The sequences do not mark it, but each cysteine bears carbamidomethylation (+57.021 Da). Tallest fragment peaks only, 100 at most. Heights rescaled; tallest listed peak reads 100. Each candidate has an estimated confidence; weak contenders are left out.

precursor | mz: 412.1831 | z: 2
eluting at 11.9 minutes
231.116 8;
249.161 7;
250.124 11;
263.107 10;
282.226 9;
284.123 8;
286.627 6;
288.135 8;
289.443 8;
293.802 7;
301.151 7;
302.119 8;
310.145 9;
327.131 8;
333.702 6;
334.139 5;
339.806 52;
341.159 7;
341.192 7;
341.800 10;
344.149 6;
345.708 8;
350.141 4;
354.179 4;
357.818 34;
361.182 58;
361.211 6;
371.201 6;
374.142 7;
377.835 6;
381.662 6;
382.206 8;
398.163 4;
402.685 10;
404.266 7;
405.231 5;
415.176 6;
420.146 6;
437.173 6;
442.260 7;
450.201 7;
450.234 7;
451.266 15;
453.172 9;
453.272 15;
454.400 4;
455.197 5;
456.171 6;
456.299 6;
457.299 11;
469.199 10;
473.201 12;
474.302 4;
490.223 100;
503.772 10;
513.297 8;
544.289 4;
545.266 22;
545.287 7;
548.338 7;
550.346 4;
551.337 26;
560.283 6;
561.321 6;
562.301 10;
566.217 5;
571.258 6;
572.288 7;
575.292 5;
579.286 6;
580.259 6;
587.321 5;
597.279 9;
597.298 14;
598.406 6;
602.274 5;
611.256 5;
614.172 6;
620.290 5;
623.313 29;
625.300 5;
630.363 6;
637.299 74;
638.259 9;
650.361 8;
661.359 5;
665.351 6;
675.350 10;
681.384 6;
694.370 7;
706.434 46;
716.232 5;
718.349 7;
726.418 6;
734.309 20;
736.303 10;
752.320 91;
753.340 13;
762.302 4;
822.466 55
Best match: ADFEGER
P(correct): 0.95
Modified residues: none; Monoisotopic mass: 822.3508 Da; Precursor mass error: +1.0 ppm; Bond coverage: 4 of 6; Organism: Caulobacter vibrioides; Order not shown by the fragments: G5-R7
Fragment ions:
m/z 310.145: y5-H2O^2
m/z 334.139: b3
m/z 361.182: y3
m/z 473.201: y4-NH3
m/z 490.223: y4
m/z 637.299: y5
m/z 734.309: y6-H2O
m/z 752.320: y6

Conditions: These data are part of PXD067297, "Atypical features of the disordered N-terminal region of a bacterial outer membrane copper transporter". The sample material stems from Caulobacter vibrioides NA1000. Experimental condition: strain: NA1000; medium: PYE. The protease used was trypsin. The experiment used timsTOF Pro as its mass spectrometer.